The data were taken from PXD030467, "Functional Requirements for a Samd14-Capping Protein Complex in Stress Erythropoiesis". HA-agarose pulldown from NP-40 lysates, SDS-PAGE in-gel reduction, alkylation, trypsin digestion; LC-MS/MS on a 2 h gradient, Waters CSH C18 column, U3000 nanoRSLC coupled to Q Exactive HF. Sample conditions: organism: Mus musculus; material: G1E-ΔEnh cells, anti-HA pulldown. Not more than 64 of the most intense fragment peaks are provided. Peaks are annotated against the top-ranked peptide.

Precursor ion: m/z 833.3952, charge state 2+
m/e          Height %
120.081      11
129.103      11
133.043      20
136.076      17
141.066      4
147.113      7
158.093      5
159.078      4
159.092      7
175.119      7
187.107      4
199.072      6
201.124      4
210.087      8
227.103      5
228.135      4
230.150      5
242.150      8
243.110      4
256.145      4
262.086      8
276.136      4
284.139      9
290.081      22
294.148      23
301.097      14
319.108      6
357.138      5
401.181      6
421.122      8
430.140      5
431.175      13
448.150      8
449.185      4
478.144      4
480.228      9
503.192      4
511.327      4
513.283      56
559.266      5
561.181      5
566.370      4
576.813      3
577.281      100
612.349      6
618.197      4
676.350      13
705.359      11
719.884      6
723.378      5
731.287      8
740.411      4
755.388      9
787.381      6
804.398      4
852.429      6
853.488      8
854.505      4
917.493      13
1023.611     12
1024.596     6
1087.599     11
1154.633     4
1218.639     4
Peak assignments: y1 = 147.113, y2 = 294.148, y3 = 480.228, y4 = 577.281, y5 = 676.350, y7 = 917.493, y9 = 1087.599, y10 = 1218.639, b2 = 159.078, b3 = 319.108, b4 = 448.150, y1-H2O = 129.103, y2-CH4SO = 230.150, y2-H2O = 276.136, y4-CH4SO = 513.283, y4-H2O = 559.266, y5-CH4SO = 612.349, y6-CH4SO = 740.411, y6-NH3 = 787.381, y7-CH4SO = 853.488, y9-CH4SO = 1023.611, y10-CH4SO = 1154.633, b2-H2O = 141.066, b3-H2O = 301.097, b4-H2O = 430.140, b5-H2O = 561.181, b6-H2O = 618.197, b7-H2O = 731.287, internal-QV = 228.135, internal-LQ = 242.150, internal-PW-CO = 256.145, internal-TC[Carbamidomethyl] = 262.086, internal-PW = 284.139, internal-C[Carbamidomethyl]E = 290.081, internal-C[Carbamidomethyl]EM = 421.122, internal-PWM[Oxidation] = 431.175, internal-C[Carbamidomethyl]EMG = 478.144, Imm-C(cam) = 133.043, Imm-W = 159.092, y7-CH4SO M+1 = 854.505
Top candidate: GTC[Carbamidomethyl]EMGILQVPWM[Oxidation]K
P(correct): 0.99
Also possible: none
Modifications: carbamidomethylation on C3 and oxidation on M13
Chemical formula: C72H116N18O21S3
Precursor error: +2.0 ppm
Explained intensity: 76%
Neutral mass: 1664.776 Da
Order not fixed by the main ion series: G1-T2, G6-I7, L8-Q9